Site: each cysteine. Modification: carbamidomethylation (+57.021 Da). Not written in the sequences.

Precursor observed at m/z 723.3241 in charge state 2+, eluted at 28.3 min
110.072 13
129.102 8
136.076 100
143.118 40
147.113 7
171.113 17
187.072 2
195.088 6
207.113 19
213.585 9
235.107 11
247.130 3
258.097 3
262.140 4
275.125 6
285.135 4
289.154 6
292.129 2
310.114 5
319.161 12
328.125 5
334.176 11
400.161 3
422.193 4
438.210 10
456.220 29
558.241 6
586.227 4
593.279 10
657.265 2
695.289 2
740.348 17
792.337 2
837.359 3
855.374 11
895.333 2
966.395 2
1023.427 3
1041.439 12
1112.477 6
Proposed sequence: AVYAGEN[+0.9840]FHHGDK
ID confidence: 0.99
Formula: C64H88N18O21 | Mass error: -2.4 ppm | Matched intensity: 90% | Protein match: Enolase 2 (ENO2, P00925) | Protein positions: 424-436 | Measured neutral mass: 1444.634 Da
Peak assignments: imm. Y = 136.076 | a2 = 143.118 | y4 = 456.220 | internal YA-CO = 207.113 | b2 = 171.113 | y6 = 740.348 | imm. H = 110.072 | y9 = 1041.439 | y3 = 319.161 | b3 = 334.176 | internal YA = 235.107 | y7 = 855.374 | y4-H2O = 438.210 | y5 = 593.279 | y1-H2O = 129.102 | y1 = 147.113 | y10 = 1112.477 | internal HH = 275.125 | internal HG = 195.088 | internal HGD = 310.114 | internal FHH = 422.193 | internal FH = 285.135 | y2 = 262.140 | internal N[+0.9840]FH = 400.161 | y9-H2O = 1023.427 | y7-H2O = 837.359 | internal HH-CO = 247.130 | internal GE = 187.072 | internal YAG = 292.129

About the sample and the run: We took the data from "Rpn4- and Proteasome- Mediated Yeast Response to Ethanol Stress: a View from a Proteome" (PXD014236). The sample originates from Saccharomyces cerevisiae. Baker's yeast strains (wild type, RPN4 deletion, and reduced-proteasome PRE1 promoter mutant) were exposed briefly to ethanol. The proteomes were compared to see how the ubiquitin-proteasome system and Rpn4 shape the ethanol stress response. Sample conditions: medium: YPD. Digestion of the proteins employed trypsin. Measurements were performed with Q Exactive HF as the instrument.